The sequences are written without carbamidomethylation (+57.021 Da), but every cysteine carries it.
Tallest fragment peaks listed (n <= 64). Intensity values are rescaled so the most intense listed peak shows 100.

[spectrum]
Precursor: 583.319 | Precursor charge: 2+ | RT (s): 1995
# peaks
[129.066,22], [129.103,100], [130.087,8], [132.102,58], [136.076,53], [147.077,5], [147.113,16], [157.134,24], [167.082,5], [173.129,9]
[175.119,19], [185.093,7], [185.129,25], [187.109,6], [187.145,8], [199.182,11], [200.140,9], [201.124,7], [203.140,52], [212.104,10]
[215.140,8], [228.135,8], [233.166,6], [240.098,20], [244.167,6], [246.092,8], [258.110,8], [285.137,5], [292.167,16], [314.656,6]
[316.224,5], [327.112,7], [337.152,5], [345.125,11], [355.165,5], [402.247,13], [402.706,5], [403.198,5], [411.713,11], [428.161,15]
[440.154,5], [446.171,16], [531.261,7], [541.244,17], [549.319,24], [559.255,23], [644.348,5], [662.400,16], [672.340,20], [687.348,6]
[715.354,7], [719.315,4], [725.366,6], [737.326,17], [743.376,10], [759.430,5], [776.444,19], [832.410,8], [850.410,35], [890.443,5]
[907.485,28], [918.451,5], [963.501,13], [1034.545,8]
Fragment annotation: y1 132.102 | y2 203.140 | y3 316.224 | b2 292.167 | b6 737.326 | b7 850.410 | b8 963.501 | b9 1034.545 | y2-H2O 185.129 | b6-H2O 719.315 | b7-H2O 832.410 | internal PSC-H2O 327.112 | internal PSC 345.125 | internal PSCT 446.171 | internal PSCTI 559.255 | internal PSCTIL 672.340 | immonium Y 136.076
Candidate peptides:
1. YKPSCTILAL: 0.99
Bonds covered: 5 of 9 | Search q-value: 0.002 | Precursor neutral mass: 1164.623 Da | Peptide ends: one end was not made by the enzyme

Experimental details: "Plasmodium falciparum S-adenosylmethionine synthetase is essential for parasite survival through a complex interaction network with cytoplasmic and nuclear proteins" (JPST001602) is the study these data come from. Recorded for this sample: organism: Plasmodium falciparum; strain: NF54; extract: streptavidin pull-down of biotinylated proteins; method: nanoLC-MS/MS Orbitrap Exploris 480 DDA positive mode. Digestion: trypsin. Ions fragmented via HCD.